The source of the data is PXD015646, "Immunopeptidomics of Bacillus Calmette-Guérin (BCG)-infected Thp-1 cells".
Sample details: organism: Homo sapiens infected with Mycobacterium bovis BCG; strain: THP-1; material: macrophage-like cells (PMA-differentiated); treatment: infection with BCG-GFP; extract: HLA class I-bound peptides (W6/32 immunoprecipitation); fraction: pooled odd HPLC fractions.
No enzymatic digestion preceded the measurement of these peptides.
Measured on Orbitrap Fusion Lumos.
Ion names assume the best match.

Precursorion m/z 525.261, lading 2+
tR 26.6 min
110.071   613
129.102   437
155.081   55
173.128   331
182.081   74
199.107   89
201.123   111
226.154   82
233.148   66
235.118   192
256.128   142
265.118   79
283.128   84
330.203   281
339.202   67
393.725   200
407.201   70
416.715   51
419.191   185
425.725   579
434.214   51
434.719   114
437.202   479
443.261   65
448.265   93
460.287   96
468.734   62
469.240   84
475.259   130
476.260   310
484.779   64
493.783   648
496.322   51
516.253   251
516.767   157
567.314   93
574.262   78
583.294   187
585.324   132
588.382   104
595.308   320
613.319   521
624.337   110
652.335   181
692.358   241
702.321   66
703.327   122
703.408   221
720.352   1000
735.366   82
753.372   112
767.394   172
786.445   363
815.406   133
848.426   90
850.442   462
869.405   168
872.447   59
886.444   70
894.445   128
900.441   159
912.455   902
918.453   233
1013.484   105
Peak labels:
* 182.081 = y1 +Y
* 283.128 = y2 +T
* 437.202 = y4 +PG
* 574.262 = y5 +H
* 702.321 = y6 +Q
* 815.406 = y7 +I
* 912.455 = y8 +P
* 235.118 = b2 +HP
* 476.260 = b4 +IQ
* 613.319 = b5 +H
* 767.394 = b7 +PG
* 434.719 = b8++ +T
* 265.118 = y2-H2O
* 419.191 = y4-H2O
* 894.445 = y8-H2O
* 595.308 = b5-H2O
* 692.358 = b6-H2O
* 448.265 = a4
* 585.324 = a5
* 516.253 = precursor-H2O++
* 155.081 = PG internal
* 256.128 = PGT internal
* 339.202 = PIQ internal
* 110.071 = immonium H
Peptide call: HPIQHPGTY, very strong
Share of listed intensity explained: 42% | Residues whose order the peaks leave open: P6-G7